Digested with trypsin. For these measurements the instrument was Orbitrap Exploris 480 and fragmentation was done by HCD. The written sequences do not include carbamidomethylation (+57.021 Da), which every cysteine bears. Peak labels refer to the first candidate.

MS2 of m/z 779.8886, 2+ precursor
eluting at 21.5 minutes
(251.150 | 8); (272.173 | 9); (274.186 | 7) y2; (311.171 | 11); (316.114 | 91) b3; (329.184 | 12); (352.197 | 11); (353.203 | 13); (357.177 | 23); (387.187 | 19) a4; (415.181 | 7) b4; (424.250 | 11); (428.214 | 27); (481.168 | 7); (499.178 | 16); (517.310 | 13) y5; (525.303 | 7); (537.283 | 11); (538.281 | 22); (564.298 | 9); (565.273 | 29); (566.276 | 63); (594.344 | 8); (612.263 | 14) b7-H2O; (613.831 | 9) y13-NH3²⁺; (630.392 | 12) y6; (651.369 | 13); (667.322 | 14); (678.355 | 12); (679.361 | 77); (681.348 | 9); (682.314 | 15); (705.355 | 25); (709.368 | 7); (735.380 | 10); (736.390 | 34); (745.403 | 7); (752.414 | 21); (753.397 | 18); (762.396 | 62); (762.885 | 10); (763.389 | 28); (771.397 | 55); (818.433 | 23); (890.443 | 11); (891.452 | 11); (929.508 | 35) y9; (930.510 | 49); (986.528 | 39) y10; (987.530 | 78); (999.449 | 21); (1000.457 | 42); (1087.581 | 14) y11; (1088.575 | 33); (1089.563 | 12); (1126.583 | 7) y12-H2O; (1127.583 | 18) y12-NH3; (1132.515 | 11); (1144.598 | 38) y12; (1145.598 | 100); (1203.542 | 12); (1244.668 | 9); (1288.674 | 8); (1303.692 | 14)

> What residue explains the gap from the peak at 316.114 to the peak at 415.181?
For a gap of 99.067, the match is valine (V), with residue mass 99.068.

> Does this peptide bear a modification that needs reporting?
No modifications to list.

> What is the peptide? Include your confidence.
{"AEDVGTGPSDLGSVVR": 0.99}